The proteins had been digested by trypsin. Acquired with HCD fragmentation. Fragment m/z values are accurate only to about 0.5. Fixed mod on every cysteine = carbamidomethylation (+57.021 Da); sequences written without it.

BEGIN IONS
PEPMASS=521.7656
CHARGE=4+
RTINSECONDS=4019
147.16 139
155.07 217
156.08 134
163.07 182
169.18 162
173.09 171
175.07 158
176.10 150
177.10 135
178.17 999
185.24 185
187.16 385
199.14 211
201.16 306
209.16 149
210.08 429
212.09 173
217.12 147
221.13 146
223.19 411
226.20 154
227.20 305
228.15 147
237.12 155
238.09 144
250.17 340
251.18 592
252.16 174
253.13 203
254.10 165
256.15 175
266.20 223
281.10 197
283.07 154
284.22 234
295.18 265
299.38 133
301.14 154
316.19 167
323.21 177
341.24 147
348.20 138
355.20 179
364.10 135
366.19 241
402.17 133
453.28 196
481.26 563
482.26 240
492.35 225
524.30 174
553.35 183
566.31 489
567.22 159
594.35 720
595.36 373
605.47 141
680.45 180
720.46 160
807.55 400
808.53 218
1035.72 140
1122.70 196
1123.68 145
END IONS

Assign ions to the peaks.
y1 +K = 147.16; y2 +H = 284.22; y3 +A = 355.20; y3^2+ = 178.17; y4 +H = 492.35; y5 +L = 605.47; y6 +D = 720.46; y7 +S = 807.55; y10 +SDL = 1122.70; b2 +HL = 251.18; b3 +D = 366.19; b4 +D = 481.26; b5 +L = 594.35; y2-H2O = 266.20; b3-H2O = 348.20; a2 = 223.19; a4 = 453.28; a5 = 566.31; b4 M+1 = 482.26; b5 M+1 = 595.36; y7 M+1 = 808.53; y10 M+1 = 1123.68

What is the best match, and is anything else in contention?
1. HLDDLPGTLSDLSDLHAHK (high, 99%)

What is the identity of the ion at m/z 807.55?
The peak at m/z 807.55 belongs to y7, i.e. the last 7 residues (SDLHAHK), charge 1+.

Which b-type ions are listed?
b2, b3, b4 and b5.

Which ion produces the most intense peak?
m/z 178.17, ion y3^2+, the last 3 residues (AHK), charge 2+.